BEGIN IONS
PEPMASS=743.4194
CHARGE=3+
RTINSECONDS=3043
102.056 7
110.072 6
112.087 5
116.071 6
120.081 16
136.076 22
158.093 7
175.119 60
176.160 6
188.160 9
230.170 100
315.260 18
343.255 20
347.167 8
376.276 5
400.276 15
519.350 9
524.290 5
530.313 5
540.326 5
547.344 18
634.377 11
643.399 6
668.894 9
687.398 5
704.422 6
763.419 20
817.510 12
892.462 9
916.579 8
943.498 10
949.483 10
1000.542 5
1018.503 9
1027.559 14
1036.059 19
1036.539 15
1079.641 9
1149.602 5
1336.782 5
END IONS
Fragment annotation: y1 +R at 175.119, y3 +GD at 347.167, y4 +K[TMT6plex] at 704.422, y5 +L at 817.510, y6 +V at 916.579, y7 +Y at 1079.641, y7 2+ at 540.326, y10 +GSL at 1336.782, y10 2+ at 668.894, y15 2+ at 943.498, b1 +[TMT6plex]-L at 343.255, b2 +G at 400.276, b3 +F at 547.344, b4 +S at 634.377, b5 +E at 763.419, b6 +E at 892.462, b7 +G at 949.483, b9 +SL at 1149.602, b15 2+ at 1027.559, y1-NH3 at 158.093, y4-NH3 at 687.398, b8-H2O at 1018.503, a1 at 315.260, a3 at 519.350, int K[TMT6plex]GD at 530.313, int LK[TMT6plex]GD at 643.399, imm(E) at 102.056, imm(R-NH3) at 112.087, imm(F) at 120.081, imm(Y) at 136.076, tag ion at 230.170
Assignment: [TMT6plex]-LGFSEEGSLYVLK[TMT6plex]GDR, secure, 99%
Molecular formula: C95[13C]8H164N22[15N]2O30
Calculated monoisotopic mass: 2227.2254 Da
Mass error: +4.9 ppm
Matched intensity: 86%
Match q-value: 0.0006
Taxon: Mus musculus

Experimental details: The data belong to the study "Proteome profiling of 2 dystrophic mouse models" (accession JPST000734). The sample originates from Mus musculus. Sample conditions: strain: C57BL/6 background; material: tibialis anterior muscle; health: mixed: healthy and Duchenne muscular dystrophy models; time: 16 weeks of age; multiplexed genotypes: wild type, mdx, mdx52 (3 mice each); fraction: IEF fraction 60. Proteolytic enzyme: trypsin. The measurements used Q Exactive as the mass spectrometer and HCD for fragmentation.